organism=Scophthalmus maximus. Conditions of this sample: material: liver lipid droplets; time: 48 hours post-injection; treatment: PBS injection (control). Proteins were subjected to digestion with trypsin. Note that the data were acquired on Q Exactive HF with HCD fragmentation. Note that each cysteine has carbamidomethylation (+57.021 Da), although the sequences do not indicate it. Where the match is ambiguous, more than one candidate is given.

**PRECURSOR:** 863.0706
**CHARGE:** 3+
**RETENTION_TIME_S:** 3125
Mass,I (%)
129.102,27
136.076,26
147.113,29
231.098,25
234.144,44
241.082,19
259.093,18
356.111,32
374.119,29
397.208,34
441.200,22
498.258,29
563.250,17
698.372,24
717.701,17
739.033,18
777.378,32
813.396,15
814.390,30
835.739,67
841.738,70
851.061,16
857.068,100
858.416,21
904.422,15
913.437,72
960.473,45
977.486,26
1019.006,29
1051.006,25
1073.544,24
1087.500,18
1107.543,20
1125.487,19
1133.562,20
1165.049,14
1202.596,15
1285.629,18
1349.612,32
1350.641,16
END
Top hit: EEDIM[+15.9949]KPEHIM[+15.9949]ELFDSITYSK
Reliability: very strong
Runners-up: none
Mods: oxidation on M5 and oxidation on M11; Formula: C113H175N25O40S2; Calculated mass: 2586.1870 Da; Matched intensity: 78%; Neutral mass: 2586.190 Da; Residues the ladder does not order: P7-H9, S16-I17
Ions assigned: 129.10 = y1-H2O | 136.08 = imm. Y | 147.11 = y1 | 231.10 = a2 | 234.14 = y2 | 241.08 = b2-H2O | 259.09 = b2 | 356.11 = b3-H2O | 374.12 = b3 | 397.21 = y3 | 498.26 = y4 | 563.25 = b9^2 | 698.37 = y6 | 813.40 = y7 | 841.74 = parent-CH4SO^3 | 857.07 = parent-H2O^3 | 904.42 = y15-H2O^2 | 913.44 = y15^2 | 960.47 = y8 | 977.49 = y16^2 | 1019.01 = y17-CH4SO^2 | 1051.01 = y17^2 | 1073.54 = y9 | 1087.50 = b18-NH3^2 | 1107.54 = y18^2 | 1125.49 = b9 | 1165.05 = y19^2 | 1202.60 = y10 | 1285.63 = y11-CH4SO | 1349.61 = y11